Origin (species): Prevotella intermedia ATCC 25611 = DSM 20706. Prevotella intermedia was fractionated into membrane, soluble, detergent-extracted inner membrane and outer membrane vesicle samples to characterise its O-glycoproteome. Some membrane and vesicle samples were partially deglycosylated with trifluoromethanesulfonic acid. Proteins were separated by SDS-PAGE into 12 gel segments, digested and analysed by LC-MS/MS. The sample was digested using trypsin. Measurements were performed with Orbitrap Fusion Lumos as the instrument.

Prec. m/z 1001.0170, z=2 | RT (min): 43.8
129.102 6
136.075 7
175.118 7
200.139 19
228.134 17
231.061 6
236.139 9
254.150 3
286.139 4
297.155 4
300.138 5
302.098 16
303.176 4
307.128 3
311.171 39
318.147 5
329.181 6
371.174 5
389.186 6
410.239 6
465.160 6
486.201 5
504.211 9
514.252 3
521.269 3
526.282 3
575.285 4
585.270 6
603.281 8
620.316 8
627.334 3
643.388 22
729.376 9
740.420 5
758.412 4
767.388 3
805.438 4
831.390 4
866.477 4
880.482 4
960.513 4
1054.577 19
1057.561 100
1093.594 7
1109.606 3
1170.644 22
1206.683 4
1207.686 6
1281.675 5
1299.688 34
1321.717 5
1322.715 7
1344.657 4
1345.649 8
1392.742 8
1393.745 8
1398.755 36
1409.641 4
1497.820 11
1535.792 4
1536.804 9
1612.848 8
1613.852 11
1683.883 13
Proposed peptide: [+42.0106]-M[+15.9949]KADVVEIPTTDVQLGAR (confidence 65%) or M[+15.9949]K[+42.0106]ADVVEIPTTDVQLGAR (confidence 25%)
These differ only in where the modification sits.
Observed mass: 2000.019 Da
Fragment assignments (top candidate):
129.102 6 unassigned
136.075 7 unassigned
175.118 7 y1
200.139 19 internal KA
228.134 17 internal VQ
231.061 6 unassigned
236.139 9 unassigned
254.150 3 b2-CH4SO
286.139 4 internal ADV
297.155 4 unassigned
300.138 5 b2-H2O
302.098 16 unassigned
303.176 4 y3
307.128 3 unassigned
311.171 39 unassigned
318.147 5 b2
329.181 6 unassigned
371.174 5 b3-H2O
389.186 6 b3
410.239 6 unassigned
465.160 6 unassigned
486.201 5 b4-H2O
504.211 9 b4
514.252 3 internal PTTDV
521.269 3 b9^2+
526.282 3 unassigned
575.285 4 a5
585.270 6 b5-H2O
603.281 8 b5
620.316 8 unassigned
627.334 3 unassigned
643.388 22 y6
729.376 9 unassigned
740.420 5 unassigned
758.412 4 y7
767.388 3 b7-CH4SO
805.438 4 unassigned
831.390 4 b7
866.477 4 unassigned
880.482 4 unassigned
960.513 4 y9
1054.577 19 unassigned
1057.561 100 y10
1093.594 7 unassigned
1109.606 3 unassigned
1170.644 22 y11
1206.683 4 unassigned
1207.686 6 unassigned
1281.675 5 y12-H2O
1299.688 34 y12
1321.717 5 unassigned
1322.715 7 unassigned
1344.657 4 unassigned
1345.649 8 unassigned
1392.742 8 unassigned
1393.745 8 unassigned
1398.755 36 y13
1409.641 4 unassigned
1497.820 11 y14
1535.792 4 unassigned
1536.804 9 unassigned
1612.848 8 y15
1613.852 11 y15 iso1
1683.883 13 y16